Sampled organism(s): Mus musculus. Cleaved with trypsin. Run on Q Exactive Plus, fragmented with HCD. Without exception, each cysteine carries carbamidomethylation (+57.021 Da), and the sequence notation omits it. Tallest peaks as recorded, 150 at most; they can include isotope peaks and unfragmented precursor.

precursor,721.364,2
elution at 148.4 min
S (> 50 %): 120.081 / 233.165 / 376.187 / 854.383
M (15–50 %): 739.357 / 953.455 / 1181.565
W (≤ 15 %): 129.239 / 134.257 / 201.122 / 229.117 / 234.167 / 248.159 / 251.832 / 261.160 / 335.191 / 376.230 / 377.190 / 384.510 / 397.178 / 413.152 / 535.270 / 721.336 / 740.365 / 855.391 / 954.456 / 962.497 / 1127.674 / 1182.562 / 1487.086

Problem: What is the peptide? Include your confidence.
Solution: LFDLVDGFAESTK
Assignment confidence: almost certain

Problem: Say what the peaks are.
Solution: 248.16 = y2; 335.19 = y3; 535.27 = y5; 739.36 = y7; 854.38 = y8; 953.46 = y9; 1181.57 = y11; 261.16 = b2; 376.19 = b3; 233.17 = a2; 201.12 = int DL-CO; 229.12 = int DL; 120.08 = immonium F; 234.17 = a2 M+1; 377.19 = b3 M+1; 740.37 = y7 M+1; 855.39 = y8 M+1; 954.46 = y9 M+1; 1182.56 = y11 M+1

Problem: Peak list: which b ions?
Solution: b2 and b3.

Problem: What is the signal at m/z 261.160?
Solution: m/z 261.160 is assigned as b2, that is, the first 2 residues (LF), charge 1+.

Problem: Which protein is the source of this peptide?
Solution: Neurofibromin (Nf1, Q04690), residues 249 to 261.